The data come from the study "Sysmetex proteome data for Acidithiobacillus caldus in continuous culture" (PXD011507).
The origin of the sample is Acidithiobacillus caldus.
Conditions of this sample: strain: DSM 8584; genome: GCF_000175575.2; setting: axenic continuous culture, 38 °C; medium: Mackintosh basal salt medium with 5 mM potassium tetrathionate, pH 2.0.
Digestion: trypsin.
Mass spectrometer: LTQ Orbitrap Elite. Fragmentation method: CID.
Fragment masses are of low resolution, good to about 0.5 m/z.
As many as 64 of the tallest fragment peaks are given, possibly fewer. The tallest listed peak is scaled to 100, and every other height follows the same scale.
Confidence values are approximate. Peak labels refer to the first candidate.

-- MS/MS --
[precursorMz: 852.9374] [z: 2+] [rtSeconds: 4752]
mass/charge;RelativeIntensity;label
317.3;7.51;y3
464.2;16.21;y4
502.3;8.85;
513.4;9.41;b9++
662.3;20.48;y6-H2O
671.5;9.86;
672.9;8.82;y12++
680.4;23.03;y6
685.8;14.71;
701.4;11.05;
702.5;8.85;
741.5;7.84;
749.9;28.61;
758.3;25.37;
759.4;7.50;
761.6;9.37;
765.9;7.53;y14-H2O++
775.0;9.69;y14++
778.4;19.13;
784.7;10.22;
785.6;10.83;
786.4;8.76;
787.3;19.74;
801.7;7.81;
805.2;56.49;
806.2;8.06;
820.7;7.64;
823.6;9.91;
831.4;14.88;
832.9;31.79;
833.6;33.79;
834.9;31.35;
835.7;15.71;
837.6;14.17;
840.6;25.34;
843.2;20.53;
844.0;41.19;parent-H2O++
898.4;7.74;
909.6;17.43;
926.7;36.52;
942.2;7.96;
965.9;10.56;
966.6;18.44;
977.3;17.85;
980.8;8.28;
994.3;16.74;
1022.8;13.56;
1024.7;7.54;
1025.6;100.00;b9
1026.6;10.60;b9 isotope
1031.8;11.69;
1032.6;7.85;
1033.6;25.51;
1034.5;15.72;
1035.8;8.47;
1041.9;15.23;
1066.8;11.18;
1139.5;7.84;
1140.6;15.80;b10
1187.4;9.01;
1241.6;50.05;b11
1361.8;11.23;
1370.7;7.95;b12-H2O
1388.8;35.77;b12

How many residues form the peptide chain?
15 residues in total.

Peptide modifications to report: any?
Yes, it carries carbamylation on the N-terminus.

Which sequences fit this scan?
[+43.0058]-LGFTVDHIVDTFQGL
Posterior probability: 85%

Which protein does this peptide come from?
Transketolase (BAE27_14770, A0A1E7YWH2), residues 651 to 665.

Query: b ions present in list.
b9, b10, b11 and b12.

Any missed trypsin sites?
No site was missed.

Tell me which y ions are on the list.
y3, y4, y6, y12 and y14.